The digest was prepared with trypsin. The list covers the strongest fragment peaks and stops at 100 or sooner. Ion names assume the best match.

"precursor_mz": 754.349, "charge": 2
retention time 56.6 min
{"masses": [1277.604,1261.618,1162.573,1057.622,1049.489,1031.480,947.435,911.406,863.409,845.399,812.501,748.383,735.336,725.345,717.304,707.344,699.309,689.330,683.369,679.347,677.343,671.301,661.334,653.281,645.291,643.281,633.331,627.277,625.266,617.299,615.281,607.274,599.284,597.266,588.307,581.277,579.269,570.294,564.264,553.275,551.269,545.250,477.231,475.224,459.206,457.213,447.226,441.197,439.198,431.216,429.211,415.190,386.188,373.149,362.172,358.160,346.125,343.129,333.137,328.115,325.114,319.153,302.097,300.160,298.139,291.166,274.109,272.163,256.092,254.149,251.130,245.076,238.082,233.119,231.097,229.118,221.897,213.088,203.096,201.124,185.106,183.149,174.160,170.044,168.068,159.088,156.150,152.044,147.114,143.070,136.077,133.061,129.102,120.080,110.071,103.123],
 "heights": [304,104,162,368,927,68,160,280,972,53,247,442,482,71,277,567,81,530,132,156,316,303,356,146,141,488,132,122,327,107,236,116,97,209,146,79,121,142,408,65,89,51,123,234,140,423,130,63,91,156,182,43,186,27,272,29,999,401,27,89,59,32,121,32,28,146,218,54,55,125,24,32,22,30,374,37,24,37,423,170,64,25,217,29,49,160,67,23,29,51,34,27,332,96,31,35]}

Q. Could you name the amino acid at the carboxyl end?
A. Lysine, symbol K.

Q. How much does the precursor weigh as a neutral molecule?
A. 1506.683 Da, which is the difference m/z − 1.00728 multiplied by 2.

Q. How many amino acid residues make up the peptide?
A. It has 14 residues.

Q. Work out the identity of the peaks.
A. 129.102 is y1-H2O+, 147.114 is y1+, 213.088 is b2-H2O+, 231.097 is b2+, 254.149 is internal-ALS-H2O, 272.163 is internal-ALS, 291.166 is y3+, 328.115 is b3-H2O+, 346.125 is b3+, 358.160 is internal-EDL, 373.149 is internal-WDA, 431.216 is a4+, 441.197 is b4-H2O+, 459.206 is b4+, 477.231 is y5+, 564.264 is y6+, 627.277 is b5-H2O+, 645.291 is b5+, 677.343 is y7+, 748.383 is y8+, 845.399 is y9-H2O+, 863.409 is y9+, 1031.480 is b9+, 1049.489 is y10+, 1162.573 is y11+, 1277.604 is y12+

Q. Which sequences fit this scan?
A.
1. TEDLWDALSDASGK (secure)

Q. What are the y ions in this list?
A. y1, y3, y5, y6, y7, y8, y9, y10, y11 and y12.

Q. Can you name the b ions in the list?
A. b2, b3, b4, b5 and b9.